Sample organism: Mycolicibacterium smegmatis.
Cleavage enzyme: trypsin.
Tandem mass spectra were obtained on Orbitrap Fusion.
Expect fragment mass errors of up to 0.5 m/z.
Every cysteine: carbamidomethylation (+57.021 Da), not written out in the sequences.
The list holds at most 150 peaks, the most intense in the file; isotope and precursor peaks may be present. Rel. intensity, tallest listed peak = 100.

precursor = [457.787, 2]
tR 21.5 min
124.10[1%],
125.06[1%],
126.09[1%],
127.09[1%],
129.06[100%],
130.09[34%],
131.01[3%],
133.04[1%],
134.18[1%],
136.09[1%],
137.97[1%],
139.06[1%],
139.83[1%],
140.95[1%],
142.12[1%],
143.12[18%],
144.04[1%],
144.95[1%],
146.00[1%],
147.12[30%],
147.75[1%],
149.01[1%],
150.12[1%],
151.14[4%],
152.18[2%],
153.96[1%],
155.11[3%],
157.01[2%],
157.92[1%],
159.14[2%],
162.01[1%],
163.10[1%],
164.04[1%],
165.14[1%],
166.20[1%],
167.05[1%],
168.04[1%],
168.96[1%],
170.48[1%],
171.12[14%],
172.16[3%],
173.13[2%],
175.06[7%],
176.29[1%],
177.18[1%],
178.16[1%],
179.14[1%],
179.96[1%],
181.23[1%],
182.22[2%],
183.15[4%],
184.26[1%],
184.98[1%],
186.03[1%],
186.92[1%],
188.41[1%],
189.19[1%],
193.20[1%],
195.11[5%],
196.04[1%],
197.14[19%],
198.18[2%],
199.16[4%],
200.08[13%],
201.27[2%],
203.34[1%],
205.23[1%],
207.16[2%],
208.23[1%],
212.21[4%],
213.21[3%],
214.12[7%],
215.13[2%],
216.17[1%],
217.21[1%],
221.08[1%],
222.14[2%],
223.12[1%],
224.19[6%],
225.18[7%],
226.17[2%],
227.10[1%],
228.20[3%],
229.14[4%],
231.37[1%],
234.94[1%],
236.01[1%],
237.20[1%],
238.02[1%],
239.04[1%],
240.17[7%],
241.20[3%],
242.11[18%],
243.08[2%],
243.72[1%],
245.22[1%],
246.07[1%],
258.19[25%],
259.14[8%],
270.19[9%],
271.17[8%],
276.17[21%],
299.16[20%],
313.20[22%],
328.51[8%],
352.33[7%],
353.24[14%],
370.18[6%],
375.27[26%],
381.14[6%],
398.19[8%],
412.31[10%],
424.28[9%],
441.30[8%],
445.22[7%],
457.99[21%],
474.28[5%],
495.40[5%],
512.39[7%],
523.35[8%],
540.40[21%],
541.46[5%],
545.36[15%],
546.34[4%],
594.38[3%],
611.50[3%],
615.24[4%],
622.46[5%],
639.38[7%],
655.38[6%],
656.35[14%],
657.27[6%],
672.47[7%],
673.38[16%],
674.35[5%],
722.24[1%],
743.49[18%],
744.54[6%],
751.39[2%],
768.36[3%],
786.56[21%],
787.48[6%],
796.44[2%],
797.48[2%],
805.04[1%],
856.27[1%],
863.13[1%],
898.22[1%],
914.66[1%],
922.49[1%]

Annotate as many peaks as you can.
147.12	y1
276.17	y2
375.27	y3
474.28	y4
545.36	y5
673.38	y6
786.56	y7
242.11	b2
370.18	b3
441.30	b4
540.40	b5
639.38	b6
129.06	y1-H2O
258.19	y2-H2O
655.38	y6-H2O
656.35	y6-NH3
224.19	b2-H2O
225.18	b2-NH3
352.33	b3-H2O
353.24	b3-NH3
424.28	b4-NH3
523.35	b5-NH3
622.46	b6-NH3
751.39	b7-NH3
214.12	a2
512.39	a5
541.46	b5 13C
546.34	y5 13C
657.27	y6-NH3 13C
674.35	y6 13C
787.48	y7 13C

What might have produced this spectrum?
KLQAVVEK (confidence 0.99)

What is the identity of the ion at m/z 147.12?
You are looking at y1 at m/z 147.12, which corresponds to the last residue (K), charge 1+.

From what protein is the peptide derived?
Acyl-CoA dehydrogenase (fadE23, I7G5N6), residues 10 to 17.

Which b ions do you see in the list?
b2, b3, b4, b5 and b6.